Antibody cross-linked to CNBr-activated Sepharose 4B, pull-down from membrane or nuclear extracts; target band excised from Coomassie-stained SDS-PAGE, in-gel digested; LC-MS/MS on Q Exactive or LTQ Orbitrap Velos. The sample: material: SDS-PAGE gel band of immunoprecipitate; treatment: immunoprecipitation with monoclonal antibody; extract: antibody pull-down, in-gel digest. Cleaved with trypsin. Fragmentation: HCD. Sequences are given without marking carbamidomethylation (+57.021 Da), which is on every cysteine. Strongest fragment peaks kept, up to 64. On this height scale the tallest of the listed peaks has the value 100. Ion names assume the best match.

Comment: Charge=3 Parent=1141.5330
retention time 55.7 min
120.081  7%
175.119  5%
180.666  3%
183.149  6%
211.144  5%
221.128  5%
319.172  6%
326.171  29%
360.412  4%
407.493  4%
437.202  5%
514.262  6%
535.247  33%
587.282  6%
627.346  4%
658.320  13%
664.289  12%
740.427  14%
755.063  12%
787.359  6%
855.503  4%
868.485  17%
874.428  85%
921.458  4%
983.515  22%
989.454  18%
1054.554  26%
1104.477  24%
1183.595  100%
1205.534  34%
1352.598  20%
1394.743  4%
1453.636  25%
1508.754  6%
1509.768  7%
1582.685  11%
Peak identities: immonium F = 120.081, y1 = 175.119, PL-CO internal = 183.149, PL internal = 211.144, y3 = 319.172, PLD internal = 326.171, b4 = 514.262, y5 = 535.247, PLDFN internal = 587.282, b5 = 627.346, PLDFNA internal = 658.320, y6 = 664.289, b6 = 740.427, b7 = 868.485, y8 = 874.428, b8 = 983.515, y9 = 989.454, b9 = 1054.554, y10 = 1104.477, b10 = 1183.595, y11 = 1205.534, y12 = 1352.598, y13 = 1453.636, b13 = 1508.754, b13 M+1 = 1509.768, y14 = 1582.685
ID: DRIELLQDAEPLDFNAETFTDDPLESESGR, confident
Modified residues: none
Precursor mass error: -0.8 ppm
Intensity explained: 92%
Bonds covered: 19 of 29
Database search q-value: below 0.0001
From protein: G-protein coupled receptor-associated protein LMBRD2 (LMBRD2, Q68DH5)
Species: Homo sapiens